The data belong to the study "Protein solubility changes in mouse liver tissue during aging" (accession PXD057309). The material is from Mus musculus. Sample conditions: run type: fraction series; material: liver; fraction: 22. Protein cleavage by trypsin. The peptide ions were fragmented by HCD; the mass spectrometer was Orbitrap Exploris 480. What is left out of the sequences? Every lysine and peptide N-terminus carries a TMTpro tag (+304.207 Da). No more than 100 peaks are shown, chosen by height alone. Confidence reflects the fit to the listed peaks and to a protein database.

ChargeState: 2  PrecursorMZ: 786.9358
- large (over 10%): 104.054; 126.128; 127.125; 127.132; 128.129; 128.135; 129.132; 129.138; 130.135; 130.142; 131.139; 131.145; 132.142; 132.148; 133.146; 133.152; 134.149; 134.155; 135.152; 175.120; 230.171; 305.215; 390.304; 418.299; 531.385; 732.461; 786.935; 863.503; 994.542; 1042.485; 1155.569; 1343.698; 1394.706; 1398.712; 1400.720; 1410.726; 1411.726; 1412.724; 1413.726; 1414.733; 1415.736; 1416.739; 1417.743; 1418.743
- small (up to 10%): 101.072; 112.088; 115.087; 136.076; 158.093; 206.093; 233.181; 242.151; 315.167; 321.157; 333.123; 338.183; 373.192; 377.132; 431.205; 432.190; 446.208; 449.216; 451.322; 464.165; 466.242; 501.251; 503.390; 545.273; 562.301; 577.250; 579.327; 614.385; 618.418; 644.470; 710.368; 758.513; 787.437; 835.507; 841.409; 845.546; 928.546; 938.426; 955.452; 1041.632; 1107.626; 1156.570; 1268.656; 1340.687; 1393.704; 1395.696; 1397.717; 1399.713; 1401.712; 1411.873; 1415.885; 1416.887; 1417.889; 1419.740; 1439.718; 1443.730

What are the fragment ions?
immonium Q	101.07
immonium M	104.05
immonium R-NH3	112.09
reporter	126.13
reporter	127.13
reporter	127.13
reporter	128.13
reporter	128.14
reporter	129.13
reporter	129.14
reporter	130.14
reporter	130.14
reporter	131.14
reporter	131.15
reporter	132.14
reporter	132.15
reporter	133.15
reporter	133.15
reporter	134.15
reporter	134.16
reporter	135.15
immonium Y	136.08
y1-NH3+	158.09
y1+	175.12
internal LQ	242.15
whole tag	305.22
internal LSN	315.17
y2-NH3+	321.16
internal SNM	333.12
y2+	338.18
internal MLQ	373.19
internal NMM	377.13
a1+	390.30
b1+	418.30
internal LSNM	446.21
y3-NH3+	449.22
internal SNMM	464.17
y3+	466.24
a2+	503.39
b2+	531.39
y4-NH3+	562.30
y4+	579.33
b3+	618.42
y5+	710.37
b4+	732.46
prec++	786.94
prec++ M+1	787.44
a5+	835.51
y6+	841.41
b5+	863.50
y7-NH3+	938.43
y7+	955.45
b6+	994.54
y8+	1042.49
b7+	1107.63
y9+	1155.57
y9+ M+1	1156.57

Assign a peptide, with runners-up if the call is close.
LLSNMMLQYR, probability 99%
Likely also present: LIINSLYK (2+), giving y1+ 451.32, y2+ 614.39, b3+ 644.47, b4+ 758.51, b5+ 845.55, y5+ 928.55, y6+ 1041.63